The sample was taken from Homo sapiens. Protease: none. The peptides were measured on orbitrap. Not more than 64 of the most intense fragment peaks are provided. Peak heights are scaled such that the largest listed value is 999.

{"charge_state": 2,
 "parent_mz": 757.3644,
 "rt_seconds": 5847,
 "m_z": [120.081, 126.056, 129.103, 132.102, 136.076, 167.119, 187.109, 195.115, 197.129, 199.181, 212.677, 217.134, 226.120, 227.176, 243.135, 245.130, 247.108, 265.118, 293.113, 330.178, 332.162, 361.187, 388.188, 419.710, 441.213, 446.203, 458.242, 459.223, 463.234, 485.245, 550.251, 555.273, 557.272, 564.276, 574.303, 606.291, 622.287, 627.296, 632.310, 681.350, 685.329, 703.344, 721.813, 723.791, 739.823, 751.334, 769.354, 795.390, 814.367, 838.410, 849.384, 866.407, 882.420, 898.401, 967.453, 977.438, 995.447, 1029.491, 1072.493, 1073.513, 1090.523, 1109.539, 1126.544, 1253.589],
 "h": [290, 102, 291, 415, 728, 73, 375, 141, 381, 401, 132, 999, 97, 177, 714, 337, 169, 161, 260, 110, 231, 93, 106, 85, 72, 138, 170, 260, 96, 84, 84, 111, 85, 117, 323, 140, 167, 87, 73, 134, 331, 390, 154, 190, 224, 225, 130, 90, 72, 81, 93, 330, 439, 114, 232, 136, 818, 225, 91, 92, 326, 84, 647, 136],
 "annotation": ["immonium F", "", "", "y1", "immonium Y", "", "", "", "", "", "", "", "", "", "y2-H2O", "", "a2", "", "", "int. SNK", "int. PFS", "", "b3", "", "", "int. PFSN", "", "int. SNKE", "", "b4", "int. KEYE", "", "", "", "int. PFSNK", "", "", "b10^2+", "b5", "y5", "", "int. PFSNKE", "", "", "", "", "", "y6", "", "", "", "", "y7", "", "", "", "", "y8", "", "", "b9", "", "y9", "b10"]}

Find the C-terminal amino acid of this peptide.
Leucine or isoleucine, L/I.

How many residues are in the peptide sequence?
The peptide is 12 residues long.

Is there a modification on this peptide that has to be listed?
Yes. Modification entry: cyclisation to pyroglutamate on the N-terminus.

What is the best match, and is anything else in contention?
[-17.0265]-QYLPFSNKEYEI (high, 99%)

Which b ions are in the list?
b3, b4, b5, b9 and b10.

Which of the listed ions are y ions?
y1, y5, y6, y7, y8 and y9.